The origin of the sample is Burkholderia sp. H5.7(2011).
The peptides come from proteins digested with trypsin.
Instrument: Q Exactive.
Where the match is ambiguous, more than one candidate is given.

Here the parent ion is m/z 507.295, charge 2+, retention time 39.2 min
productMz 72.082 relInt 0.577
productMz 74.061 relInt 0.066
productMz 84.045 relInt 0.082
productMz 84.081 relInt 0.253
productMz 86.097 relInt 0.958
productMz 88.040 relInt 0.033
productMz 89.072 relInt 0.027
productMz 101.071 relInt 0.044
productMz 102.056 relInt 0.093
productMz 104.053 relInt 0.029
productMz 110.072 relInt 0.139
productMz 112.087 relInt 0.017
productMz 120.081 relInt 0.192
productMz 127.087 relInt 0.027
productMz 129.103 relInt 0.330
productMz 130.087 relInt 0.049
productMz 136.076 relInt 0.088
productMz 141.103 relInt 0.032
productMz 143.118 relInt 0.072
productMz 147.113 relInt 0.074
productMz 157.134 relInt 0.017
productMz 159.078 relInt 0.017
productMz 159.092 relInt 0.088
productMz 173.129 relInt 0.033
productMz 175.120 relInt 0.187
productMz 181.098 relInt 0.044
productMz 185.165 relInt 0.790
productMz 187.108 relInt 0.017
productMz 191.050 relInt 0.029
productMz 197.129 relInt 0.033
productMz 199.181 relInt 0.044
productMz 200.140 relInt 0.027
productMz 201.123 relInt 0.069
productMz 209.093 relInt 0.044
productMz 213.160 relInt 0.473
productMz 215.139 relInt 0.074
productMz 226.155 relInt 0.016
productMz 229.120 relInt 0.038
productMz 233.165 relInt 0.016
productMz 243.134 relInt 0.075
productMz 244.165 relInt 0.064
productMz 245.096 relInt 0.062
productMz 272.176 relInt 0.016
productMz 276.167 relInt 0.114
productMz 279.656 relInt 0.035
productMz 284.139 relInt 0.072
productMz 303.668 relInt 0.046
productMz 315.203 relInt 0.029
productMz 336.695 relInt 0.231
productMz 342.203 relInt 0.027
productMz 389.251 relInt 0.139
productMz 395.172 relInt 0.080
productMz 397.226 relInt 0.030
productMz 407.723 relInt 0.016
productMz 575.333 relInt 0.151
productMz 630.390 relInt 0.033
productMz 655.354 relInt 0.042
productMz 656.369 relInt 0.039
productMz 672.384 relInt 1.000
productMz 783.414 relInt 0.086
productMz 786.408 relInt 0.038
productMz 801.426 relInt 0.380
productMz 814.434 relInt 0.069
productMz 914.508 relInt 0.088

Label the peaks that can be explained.
175.12	y1 +R
276.17	y2 +T
389.25	y3 +L
575.33	y4 +W
672.38	y5 +P
336.70	y5++
801.43	y6 +E
914.51	y7 +L
213.16	b2 +VL
342.20	b3 +E
279.66	y4-NH3++
655.35	y5-NH3
783.41	y6-H2O
185.17	a2
197.13	internal LT-H2O
215.14	internal LT
243.13	internal LE
284.14	internal PW
397.23	internal PWL
72.08	Imm-V
74.06	Imm-T
84.05	Imm-E-H2O
86.10	Imm-L/I
102.06	Imm-E
112.09	Imm-R-NH3
159.09	Imm-W

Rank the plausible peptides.
VLEPWLTR - 99%

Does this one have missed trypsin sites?
None present.

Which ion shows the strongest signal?
The peak at m/z 672.384 is assigned to y5, which represents the last 5 residues (PWLTR), charge 1+.